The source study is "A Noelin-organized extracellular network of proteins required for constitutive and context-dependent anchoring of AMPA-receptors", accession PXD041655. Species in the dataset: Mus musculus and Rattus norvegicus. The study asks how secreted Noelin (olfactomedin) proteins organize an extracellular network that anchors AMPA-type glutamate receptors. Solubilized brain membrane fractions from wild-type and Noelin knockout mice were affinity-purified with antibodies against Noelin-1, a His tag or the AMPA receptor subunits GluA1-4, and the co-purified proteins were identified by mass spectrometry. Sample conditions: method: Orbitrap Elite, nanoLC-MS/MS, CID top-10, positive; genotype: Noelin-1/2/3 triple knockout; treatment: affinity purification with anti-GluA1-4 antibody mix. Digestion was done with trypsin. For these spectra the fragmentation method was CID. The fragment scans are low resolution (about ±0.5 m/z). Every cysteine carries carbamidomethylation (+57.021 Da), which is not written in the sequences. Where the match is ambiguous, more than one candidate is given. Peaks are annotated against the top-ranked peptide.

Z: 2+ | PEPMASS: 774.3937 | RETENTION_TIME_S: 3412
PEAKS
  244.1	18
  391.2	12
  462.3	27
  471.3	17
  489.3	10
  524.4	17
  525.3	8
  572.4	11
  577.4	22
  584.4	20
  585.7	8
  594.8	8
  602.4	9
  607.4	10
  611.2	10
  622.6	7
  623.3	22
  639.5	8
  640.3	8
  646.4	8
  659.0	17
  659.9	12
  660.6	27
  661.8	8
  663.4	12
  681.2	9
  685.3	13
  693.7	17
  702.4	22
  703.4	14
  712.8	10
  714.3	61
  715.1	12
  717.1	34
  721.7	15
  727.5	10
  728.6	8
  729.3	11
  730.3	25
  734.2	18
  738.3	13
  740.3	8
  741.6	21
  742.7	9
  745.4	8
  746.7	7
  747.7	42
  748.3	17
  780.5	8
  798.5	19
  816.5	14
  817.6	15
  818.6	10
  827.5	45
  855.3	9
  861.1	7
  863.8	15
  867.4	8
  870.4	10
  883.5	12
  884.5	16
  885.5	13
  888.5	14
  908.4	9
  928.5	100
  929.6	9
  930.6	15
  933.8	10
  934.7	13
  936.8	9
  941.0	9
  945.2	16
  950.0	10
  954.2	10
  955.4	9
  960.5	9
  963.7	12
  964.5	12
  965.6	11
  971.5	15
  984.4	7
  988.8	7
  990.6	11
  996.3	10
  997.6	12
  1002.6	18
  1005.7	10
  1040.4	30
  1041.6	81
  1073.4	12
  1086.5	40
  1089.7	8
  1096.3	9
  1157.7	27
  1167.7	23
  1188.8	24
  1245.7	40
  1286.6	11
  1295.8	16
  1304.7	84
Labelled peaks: 928.5: y8, 1304.7: b13, 1041.6: y9, 714.3: y6, 827.5: y7, 1245.7: y11, 1086.5: b11, 462.3: y4, 1157.7: b12, 1188.8: y10, 623.3: y11²⁺, 702.4: y13²⁺, 577.4: y5, 244.1: y2, 659.0: y12²⁺, 971.5: b10, 816.5: b9-H2O, 715.1: y6 isotope, 391.2: y3, 489.3: b6-H2O, 602.4: b7-H2O, 929.6: y8 isotope, 594.8: y10²⁺
Shortlist:
1. GSSAGFLTLHN[Deamidated]AFPK [99%]
Modifications: deamidation on N11 | Chemical formula: C71H106N18O21 | Precursor error: -3.3 ppm | Matched intensity: 42% | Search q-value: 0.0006 | Stretches of unproven order: G1-S2, P14-K15